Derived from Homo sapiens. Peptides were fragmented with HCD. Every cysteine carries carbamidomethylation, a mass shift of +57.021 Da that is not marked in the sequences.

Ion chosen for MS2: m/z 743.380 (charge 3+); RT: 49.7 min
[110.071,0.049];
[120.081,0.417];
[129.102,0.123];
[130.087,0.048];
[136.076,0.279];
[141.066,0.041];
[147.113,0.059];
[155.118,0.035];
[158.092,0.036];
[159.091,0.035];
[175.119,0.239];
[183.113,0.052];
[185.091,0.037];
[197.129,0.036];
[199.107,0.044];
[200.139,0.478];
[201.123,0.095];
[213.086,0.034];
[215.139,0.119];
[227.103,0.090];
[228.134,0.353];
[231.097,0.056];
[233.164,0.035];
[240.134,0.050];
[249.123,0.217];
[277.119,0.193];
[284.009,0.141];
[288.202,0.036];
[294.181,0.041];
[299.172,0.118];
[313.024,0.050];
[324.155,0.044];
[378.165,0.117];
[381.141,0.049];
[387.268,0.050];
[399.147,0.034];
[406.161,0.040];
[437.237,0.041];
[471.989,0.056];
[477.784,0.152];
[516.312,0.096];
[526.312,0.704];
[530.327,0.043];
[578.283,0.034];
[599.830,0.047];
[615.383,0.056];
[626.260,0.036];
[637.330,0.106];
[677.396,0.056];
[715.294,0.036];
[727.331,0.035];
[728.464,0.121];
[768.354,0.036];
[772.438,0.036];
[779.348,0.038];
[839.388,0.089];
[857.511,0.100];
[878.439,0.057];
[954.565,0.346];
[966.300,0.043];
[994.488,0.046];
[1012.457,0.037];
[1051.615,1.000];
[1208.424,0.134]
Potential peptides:
  NLADSIEEGTM(+15.99)PPELVEVIR (99%)
PTMs: oxidation on M11
Calculated mass: 2227.1042 Da
Explained intensity: 57%
Protein: Guanine nucleotide-binding protein G(t) subunit alpha-2 (GNAT2, P19087)
Position in protein: 109-128
Taxon: Homo sapiens
Order taken from the database: N1-L2, D4-T10
Fragment assignments:
ion	m/z
y9	1051.62
y9++	526.31
a2	200.14
b2	228.13
y8	954.57
y1	175.12
y8++	477.78
y6	728.46
b3	299.17
y7	857.51
y4	516.31
int SI	201.12
int PE	227.10
y5	615.38
int SI-H2O	183.11
y3	387.27
y10++	599.83
int PPE	324.16
int PE-CO	199.11
int PPEL	437.24
b10-H2O	1012.46
y2	288.20
y1-NH3	158.09